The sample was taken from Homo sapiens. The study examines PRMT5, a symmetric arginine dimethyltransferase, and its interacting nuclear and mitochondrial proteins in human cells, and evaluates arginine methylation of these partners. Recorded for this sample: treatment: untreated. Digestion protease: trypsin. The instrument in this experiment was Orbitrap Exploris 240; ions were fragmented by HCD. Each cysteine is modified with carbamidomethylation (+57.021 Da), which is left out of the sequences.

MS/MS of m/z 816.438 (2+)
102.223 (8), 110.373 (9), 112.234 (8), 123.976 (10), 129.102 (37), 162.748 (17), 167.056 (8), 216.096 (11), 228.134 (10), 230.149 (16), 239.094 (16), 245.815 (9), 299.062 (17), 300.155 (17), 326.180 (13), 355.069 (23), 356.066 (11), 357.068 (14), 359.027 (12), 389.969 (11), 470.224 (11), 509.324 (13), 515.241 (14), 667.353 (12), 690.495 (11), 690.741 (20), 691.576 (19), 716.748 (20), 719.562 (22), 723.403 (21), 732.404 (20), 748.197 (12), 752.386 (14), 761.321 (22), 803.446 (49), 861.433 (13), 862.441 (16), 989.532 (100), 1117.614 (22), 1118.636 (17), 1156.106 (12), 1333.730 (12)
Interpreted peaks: y1-H2O 129.102, b3 300.155, b5 515.241, y12 2+ 723.403, y6 732.404, y7 803.446, y8 989.532, y9 1117.614
Proposed sequence: ADINTKWAATRWAK
Conf.: 0.90
Runners-up: none in contention
Matched intensity: 37% | Bond coverage: 6 of 13 | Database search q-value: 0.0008 | Residues whose order the peaks leave open: A1-D2, N4-T5, A9-K14